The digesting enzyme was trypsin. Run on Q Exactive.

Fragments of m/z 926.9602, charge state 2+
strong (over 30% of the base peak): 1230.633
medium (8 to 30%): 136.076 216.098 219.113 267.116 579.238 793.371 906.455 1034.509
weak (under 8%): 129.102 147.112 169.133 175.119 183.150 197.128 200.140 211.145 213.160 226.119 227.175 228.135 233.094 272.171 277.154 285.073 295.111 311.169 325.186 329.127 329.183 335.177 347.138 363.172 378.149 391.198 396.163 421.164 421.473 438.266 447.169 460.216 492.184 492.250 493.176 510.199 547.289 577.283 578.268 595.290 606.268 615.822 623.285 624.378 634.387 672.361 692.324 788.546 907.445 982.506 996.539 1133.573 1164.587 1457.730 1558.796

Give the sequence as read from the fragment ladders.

The precursor is at m/z 926.9602, its charge is 2+, and its neutral mass is 1851.906 Da.

From the C-terminus, the y series, with water plus one proton (19.018) as its origin:
y1 175.119: +156.101 = R
y2 272.171: +97.052 = P
y3 421.164: +148.993 = C(+45.99)
y5 579.238: +158.074 = perhaps A + S, or G + T (order unknown)
y6 692.324: +113.086 = L/I
y7 793.371: +101.047 = T
y8 906.455: +113.084 = L/I
y9 1034.509: +128.054 = Q
y10 1133.573: +99.064 = V
y11 1230.633: +97.060 = P
y 1558.796: +328.163 = an unresolved gap
Beyond the last y ion, up to the whole peptide (MH+): 294.12 = perhaps F + F, or F + M(+15.99), or M + Y (order unknown)

b ladder, read from the N-terminal end, beginning with a proton (1.007):
b2 295.111: +294.104 = perhaps F + M(+15.99), or M + Y (order unknown)
b3 396.163: +101.052 = T
b4 510.199: +114.036 = N
b5 623.285: +113.086 = L/I

Putting the steps together: [gap 294.104]TNLPVQLTL[gap 158.074]C[Methylthio]PR. This is not a full sequence. I and L are not distinguished.

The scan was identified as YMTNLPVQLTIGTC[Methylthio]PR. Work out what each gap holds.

294.104: YM, 294.104 by calculation
158.074: GT, 158.069 by calculation
Total: 1851.905 Da calculated, 1851.906 Da from the precursor.

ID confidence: 0.99
Ions assigned:
- 175.119: y1
- 272.171: y2
- 421.164: y3
- 579.238: y5
- 692.324: y6
- 793.371: y7
- 906.455: y8
- 1034.509: y9
- 1133.573: y10
- 1230.633: y11
- 615.822: y11++
- 672.361: y12++
- 1558.796: y14
- 295.111: b2
- 396.163: b3
- 510.199: b4
- 623.285: b5
- 378.149: b3-H2O
- 492.184: b4-H2O
- 493.176: b4-NH3
- 606.268: b5-NH3
- 267.116: a2
- 595.290: a5
- 169.133: internal PV-CO
- 183.150: internal LP-CO
- 197.128: internal PV
- 200.140: internal NL-CO
- 211.145: internal LP
- 216.098: internal TN
- 228.135: internal NL
- 233.094: internal MT
- 311.169: internal TNL-H2O
- 325.186: internal NLP
- 329.127: internal MTN-H2O
- 329.183: internal TNL
- 347.138: internal MTN
- 136.076: imm(Y)